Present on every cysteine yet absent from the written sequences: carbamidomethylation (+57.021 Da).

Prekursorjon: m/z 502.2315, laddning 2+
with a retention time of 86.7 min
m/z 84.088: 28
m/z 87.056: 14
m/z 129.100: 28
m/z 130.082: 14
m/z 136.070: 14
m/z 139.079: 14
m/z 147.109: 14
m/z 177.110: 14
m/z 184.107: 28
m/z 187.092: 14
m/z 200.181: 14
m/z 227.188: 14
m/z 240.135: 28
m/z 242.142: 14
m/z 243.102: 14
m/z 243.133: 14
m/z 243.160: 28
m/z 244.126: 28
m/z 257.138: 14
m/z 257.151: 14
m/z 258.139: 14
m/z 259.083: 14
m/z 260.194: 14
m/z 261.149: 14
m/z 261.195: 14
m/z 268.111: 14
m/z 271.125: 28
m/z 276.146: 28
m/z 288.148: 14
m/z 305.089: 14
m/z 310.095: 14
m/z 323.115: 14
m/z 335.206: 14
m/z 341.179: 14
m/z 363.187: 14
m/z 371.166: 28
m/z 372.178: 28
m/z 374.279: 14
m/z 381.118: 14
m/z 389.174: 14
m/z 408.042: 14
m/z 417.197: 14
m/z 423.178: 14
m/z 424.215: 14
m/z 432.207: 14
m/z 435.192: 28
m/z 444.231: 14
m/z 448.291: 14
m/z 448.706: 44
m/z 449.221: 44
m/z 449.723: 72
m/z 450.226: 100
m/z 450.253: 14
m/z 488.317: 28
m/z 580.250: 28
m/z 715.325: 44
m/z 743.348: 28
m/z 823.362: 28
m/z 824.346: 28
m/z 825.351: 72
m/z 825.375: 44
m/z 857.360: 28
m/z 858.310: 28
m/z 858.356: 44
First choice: MREYYNK
Confidence in the match: very likely, 90%
Elemental formula: C44H66N12O13S
Mass error: -10.8 ppm
Matched intensity: 23%
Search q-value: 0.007
Neutral mass: 1002.448 Da
Order not fixed by the main ion series: M1-R2
Fragment annotation:
87.056	imm. N
129.100	y1-H2O
130.082	y1-NH3
147.109	y1
244.126	y2-NH3
261.149	y2
271.125	b2-NH3
288.148	b2
372.178	b5(2+)
417.197	b3
424.215	y3
580.250	b4
715.325	a5
743.348	b5
857.360	b6

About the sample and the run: Sample details: organism: Helicobacter pylori. The proteins were cleaved with trypsin.